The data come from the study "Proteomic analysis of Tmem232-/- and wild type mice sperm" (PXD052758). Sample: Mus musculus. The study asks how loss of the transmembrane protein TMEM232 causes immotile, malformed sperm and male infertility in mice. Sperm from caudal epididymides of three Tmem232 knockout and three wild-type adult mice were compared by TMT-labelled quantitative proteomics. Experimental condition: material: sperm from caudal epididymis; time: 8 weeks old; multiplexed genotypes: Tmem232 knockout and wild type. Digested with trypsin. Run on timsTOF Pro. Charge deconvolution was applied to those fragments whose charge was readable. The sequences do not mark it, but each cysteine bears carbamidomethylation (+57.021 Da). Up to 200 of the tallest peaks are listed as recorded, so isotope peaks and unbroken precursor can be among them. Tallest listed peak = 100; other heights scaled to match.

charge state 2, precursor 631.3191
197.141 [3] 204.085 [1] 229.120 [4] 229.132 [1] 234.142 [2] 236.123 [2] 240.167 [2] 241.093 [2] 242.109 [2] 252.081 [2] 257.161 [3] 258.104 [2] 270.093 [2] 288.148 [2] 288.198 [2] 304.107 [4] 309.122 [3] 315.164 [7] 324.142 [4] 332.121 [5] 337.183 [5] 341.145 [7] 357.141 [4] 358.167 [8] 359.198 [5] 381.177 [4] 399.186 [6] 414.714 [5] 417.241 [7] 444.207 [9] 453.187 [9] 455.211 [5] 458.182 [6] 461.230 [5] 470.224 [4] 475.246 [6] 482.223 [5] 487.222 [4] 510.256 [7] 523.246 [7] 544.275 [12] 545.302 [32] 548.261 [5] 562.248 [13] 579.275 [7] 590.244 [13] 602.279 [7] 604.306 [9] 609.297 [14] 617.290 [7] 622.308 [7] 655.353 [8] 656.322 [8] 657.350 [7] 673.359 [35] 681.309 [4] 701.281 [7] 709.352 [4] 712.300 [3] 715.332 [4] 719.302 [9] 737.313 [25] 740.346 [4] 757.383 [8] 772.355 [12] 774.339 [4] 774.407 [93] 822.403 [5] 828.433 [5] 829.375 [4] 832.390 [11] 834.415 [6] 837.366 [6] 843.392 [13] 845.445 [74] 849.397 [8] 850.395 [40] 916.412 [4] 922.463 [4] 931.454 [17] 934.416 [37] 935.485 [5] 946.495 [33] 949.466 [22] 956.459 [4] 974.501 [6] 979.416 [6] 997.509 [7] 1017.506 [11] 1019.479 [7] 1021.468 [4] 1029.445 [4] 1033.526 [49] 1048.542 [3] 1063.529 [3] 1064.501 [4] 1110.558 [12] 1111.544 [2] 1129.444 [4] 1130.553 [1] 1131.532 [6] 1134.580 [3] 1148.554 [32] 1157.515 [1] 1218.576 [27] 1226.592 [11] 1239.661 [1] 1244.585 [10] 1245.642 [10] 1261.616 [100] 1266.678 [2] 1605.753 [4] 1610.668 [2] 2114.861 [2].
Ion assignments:
y6 774.41
y7 845.45
y9 1033.53
y5 673.36
y8 946.50
y4 545.30
y10 1148.55
y6-17 757.38
y5-17 656.32
y5-18 655.35
y3 417.24
precursor-18^2 622.31
y10-17 1131.53
b4-18 399.19
y5^2 337.18
y7-17^2 414.71
b5-18 470.22
b2 229.12
y2 288.20
y10-18 1130.55
Putative peptide: LDSTATQQELR
Posterior probability: 99%
Modifications: none
Elemental formula: C51H88N16O21
Precursor mass error: -5.8 ppm
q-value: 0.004
Neutral mass: 1260.624 Da
Residues whose order the peaks leave open: L10-R11